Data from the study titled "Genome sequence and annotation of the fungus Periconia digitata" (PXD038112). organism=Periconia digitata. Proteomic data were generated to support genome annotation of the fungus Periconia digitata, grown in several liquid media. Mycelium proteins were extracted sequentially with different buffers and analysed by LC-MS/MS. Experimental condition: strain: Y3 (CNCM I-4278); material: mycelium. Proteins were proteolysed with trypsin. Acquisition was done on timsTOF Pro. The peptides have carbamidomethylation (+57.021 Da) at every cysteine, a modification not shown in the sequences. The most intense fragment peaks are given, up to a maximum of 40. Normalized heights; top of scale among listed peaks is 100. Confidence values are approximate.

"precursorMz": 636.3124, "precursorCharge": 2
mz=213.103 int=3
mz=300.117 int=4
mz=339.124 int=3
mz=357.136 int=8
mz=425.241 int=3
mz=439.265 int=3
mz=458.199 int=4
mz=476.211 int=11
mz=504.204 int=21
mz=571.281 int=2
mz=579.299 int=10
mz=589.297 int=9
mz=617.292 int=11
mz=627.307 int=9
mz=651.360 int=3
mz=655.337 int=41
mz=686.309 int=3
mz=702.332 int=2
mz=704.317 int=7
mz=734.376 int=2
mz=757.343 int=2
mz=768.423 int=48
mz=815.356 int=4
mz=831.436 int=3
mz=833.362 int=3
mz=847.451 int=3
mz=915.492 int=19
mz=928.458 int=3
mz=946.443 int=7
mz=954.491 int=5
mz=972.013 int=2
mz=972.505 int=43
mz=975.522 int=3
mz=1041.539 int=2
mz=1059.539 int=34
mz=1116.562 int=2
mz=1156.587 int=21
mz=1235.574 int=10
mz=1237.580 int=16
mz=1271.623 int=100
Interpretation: DPSGFLSEIIGH (0.99)
Modified residues: none
Elemental formula: C57H86N14O19
Calculated mass: 1270.6194 Da
Cleavages seen: 10 of 11
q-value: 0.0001
Observed mass: 1270.610 Da
Specificity: one end was not made by the enzyme
Residues whose order the peaks leave open: P2-S3
What each peak is:
mz,ion
1271.623,precursor
768.423,y7
972.505,y9
655.337,y6
1059.539,b10
1156.587,y11
504.204,b5
915.492,y8
476.211,a5
617.292,b6
627.307,precursor-18^2
589.297,a6
357.136,b4
704.317,b7
946.443,b9
954.491,y9-18
300.117,b3
815.356,b8-18
439.265,y4
928.458,b9-18
339.124,b4-18
686.309,b7-18
833.362,b8
1116.562,b11
1041.539,b10-18